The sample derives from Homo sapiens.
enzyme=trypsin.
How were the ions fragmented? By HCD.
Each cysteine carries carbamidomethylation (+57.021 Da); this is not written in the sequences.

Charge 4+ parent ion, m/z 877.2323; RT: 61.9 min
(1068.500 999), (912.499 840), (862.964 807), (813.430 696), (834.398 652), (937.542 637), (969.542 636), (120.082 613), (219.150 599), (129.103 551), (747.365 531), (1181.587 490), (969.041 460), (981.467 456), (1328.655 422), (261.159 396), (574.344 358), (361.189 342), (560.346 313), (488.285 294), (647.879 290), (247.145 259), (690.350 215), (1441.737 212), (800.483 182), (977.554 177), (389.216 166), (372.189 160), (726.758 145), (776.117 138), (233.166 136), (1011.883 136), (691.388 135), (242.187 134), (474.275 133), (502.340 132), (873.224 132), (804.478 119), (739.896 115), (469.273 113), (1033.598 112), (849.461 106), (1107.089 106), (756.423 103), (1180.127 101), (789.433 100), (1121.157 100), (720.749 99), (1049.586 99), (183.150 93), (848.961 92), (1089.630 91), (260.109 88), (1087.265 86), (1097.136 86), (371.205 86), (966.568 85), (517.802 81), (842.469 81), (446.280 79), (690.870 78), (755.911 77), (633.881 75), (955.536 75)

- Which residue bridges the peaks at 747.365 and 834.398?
  The gap amounts to 87.033; the matching residue is serine (S) at residue mass 87.032.

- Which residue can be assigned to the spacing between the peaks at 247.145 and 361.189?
  The interval measures 114.044 and matches asparagine (N), residue mass 114.043.

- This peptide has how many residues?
  31 amino acid residues.

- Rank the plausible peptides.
  FVNLVARHPLFSEDVVLKLFLSFSGSDVQNK (secure)

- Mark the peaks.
  immonium F 120.082; y1-H2O 129.103; a2 219.150; internal-LK 242.187; b2 247.145; y2 261.159; b3 361.189; y3-H2O 371.205; y3-NH3 372.189; y3 389.216; a4 446.280; b8++ 469.273; b4 474.275; y4 488.285; internal-LKLF 502.340; b9++ 517.802; b10++ 574.344; b11++ 647.879; y6 690.350; b12++ 691.388; b19+++ 726.758; y7 747.365; b13++ 755.911; b7 800.483; b14++ 813.430; y8 834.398; b15++ 862.964; b16++ 912.499; b8 937.542; b17++ 969.041; b17++ iso1 969.542; y9 981.467; y10 1068.500; y29+++ 1087.265; b19++ 1089.630; y21++ 1180.127; y11 1181.587; y12 1328.655; y13 1441.737

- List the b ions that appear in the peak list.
  b2, b3, b4, b7, b8, b9, b10, b11, b12, b13, b14, b15, b16, b17 and b19.

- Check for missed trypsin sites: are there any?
  2, namely after R7 and K18.